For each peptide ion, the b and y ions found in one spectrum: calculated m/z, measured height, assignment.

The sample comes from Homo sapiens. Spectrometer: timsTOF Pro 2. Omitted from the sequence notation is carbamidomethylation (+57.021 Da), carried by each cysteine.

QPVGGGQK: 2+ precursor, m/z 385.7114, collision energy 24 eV
332.193 452 y3
389.214 313 y4
439.230 191 b5
446.236 999 y5
496.251 348 b6
545.304 452 y6
624.310 209 b7
642.357 87 y7

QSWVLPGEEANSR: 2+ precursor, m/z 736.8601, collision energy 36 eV
376.194 57 y3
402.177 299 b3
447.231 165 y4
501.246 386 b4
576.274 51 y5
614.330 124 b5
762.338 57 y7
859.390 999 y8
972.474 273 y9
1071.543 190 y10
1257.622 51 y11

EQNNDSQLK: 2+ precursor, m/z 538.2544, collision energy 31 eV
258.108 524 b2
260.197 330 y2
372.151 411 b3
388.255 395 y3
475.287 999 y4
486.194 620 b4
590.314 758 y5
704.357 218 y6
818.400 637 y7

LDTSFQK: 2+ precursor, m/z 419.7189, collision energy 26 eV
275.171 206 y2
417.198 147 b4
422.240 233 y3
509.272 174 y4
725.346 999 y6

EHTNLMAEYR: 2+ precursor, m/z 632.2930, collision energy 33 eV
267.109 456 b2
338.182 345 y2
368.156 999 b3
467.225 592 y3
482.199 666 b4
538.262 259 y4
595.283 432 b5
669.302 863 y5
797.361 284 b7
896.429 604 y7
997.477 123 y8

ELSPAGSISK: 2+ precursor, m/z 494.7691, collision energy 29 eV
234.145 425 y2
243.134 264 b2
330.166 310 b3
347.229 253 y3
491.282 700 y5
562.320 448 y6
659.372 597 y7
746.404 999 y8

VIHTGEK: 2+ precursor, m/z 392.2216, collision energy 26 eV
333.177 791 y3
350.219 506 b3
434.225 882 y4
508.288 363 b5
571.283 999 y5
684.367 908 y6

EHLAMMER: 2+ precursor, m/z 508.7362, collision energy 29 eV
267.109 732 b2
304.162 155 y2
380.193 254 b3
435.202 267 y3
451.230 298 b4
566.242 509 y4
582.270 149 b5
637.280 999 y5
713.311 242 b6
750.364 627 y6
887.423 223 y7

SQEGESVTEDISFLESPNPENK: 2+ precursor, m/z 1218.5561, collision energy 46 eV
487.251 563 y4
531.205 922 b5
618.237 512 b6
698.347 538 y6
785.379 999 y7
914.421 768 y8
1062.422 282 b10

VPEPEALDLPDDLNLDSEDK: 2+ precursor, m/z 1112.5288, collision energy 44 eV
478.214 403 y4
552.266 210 b5
593.241 894 y5
623.304 350 b6
706.325 596 y6
736.388 999 b7
820.368 228 y7
851.415 421 b8
964.499 508 b9
1260.559 175 y11
1373.643 421 y12

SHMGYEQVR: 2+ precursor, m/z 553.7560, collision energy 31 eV
225.098 651 b2
274.187 640 y2
356.139 427 b3
402.246 797 y3
413.160 247 b4
531.289 752 y4
576.224 584 b5
694.352 270 y5
751.373 999 y6
833.325 292 b7
882.414 808 y7
932.393 112 b8

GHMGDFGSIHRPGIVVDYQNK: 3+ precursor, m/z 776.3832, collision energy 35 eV
261.156 670 y2
326.128 999 b3
383.690 560 y6 2+
389.214 901 y3
498.177 268 b5
520.224 341 b10 2+
552.278 682 y4
667.305 353 y5
731.854 731 b14 2+
766.373 390 y6
789.298 158 b8
841.952 560 y15 2+
888.436 536 b17 2+
973.000 256 y17 2+
1001.511 500 y18 2+
1067.031 317 y19 2+
1132.600 317 y10

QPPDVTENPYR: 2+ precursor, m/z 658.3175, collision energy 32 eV
338.182 434 y2
435.235 245 y3
549.278 867 y4
678.321 565 y5
779.368 999 y6
878.437 961 y7
1090.516 490 y9

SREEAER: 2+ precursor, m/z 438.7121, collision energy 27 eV
304.162 388 y2
373.183 413 b3
375.199 413 y3
502.226 99 b4
504.241 281 y4
573.263 231 b5
633.284 479 y5
702.305 999 b6